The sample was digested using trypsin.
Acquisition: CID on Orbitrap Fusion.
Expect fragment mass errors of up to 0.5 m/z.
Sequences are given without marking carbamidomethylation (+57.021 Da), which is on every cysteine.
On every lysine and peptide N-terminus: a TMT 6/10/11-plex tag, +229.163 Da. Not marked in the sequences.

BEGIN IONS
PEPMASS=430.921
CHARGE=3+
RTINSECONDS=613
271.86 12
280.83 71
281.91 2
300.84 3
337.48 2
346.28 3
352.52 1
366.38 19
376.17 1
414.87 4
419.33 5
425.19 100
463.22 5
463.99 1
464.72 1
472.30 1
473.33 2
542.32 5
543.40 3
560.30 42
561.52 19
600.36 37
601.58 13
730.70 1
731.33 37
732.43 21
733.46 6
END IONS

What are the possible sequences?
LEQMPSK
Probability: 0.98

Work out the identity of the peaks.
376.17 -> y1; 463.22 -> y2; 560.30 -> y3; 280.83 -> y3++; 346.28 -> y4++; 600.36 -> b3; 731.33 -> b4; 366.38 -> b4++; 414.87 -> b5++; 542.32 -> y3-H2O; 425.19 -> prec-H2O+++; 732.43 -> b4 isotope

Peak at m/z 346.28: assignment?
The ion y4++ accounts for m/z 346.28: the last 4 residues (MPSK), charge 2+.

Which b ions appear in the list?
b3, b4 and b5.

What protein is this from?
Poly [ADP-ribose] polymerase 1 (PARP1, P09874), residues 601 to 607.